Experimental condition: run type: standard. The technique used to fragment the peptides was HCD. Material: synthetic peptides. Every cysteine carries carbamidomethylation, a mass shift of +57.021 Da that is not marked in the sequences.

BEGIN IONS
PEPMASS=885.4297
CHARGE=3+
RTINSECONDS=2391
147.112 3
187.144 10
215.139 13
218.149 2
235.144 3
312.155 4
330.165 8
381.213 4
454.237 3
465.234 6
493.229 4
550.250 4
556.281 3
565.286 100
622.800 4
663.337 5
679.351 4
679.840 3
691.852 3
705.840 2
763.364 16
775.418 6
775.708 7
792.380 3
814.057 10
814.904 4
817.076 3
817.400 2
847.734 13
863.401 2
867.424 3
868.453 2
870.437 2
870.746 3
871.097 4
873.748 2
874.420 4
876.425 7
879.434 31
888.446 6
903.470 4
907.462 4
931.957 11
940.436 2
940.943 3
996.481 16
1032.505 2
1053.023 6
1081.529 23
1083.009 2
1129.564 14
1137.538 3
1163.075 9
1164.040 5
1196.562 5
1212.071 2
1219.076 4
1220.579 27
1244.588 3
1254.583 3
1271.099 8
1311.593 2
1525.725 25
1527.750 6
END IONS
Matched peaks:
147.11 y1
218.15 y2
381.21 y3
775.42 y7
903.47 y8
1032.51 y9
1129.56 y10
565.29 y10(2+)
1244.59 y11
622.80 y11(2+)
679.35 y12(2+)
814.90 y14(2+)
888.45 y15(2+)
931.96 y16(2+)
996.48 y17(2+)
1053.02 y18(2+)
1081.53 y19(2+)
1163.08 y20(2+)
775.71 y20(3+)
1220.58 y21(2+)
814.06 y21(3+)
1271.10 y22(2+)
847.73 y22(3+)
215.14 b2
330.17 b3
493.23 b4
550.25 b5
663.34 b6
792.38 b7
705.84 b12(2+)
1525.73 b13
763.36 b13(2+)
876.43 b15(2+)
940.44 b16(2+)
1137.54 b20(2+)
1219.08 b21(2+)
1254.58 b22(2+)
556.28 y10-H2O(2+)
1212.07 y21-NH3(2+)
312.16 b3-H2O
187.14 a2
465.23 a4
879.43 p-H2O(3+)
940.94 b16(2+) isotope
Top hit: ITDYGLESFRDLDPEQGHTVYAK, probability 99%
PTMs: none
Elemental formula: C118H176N30O40
Calculated monoisotopic mass: 2653.2660 Da
Matched intensity: 87%
Cleavages seen: 18 of 22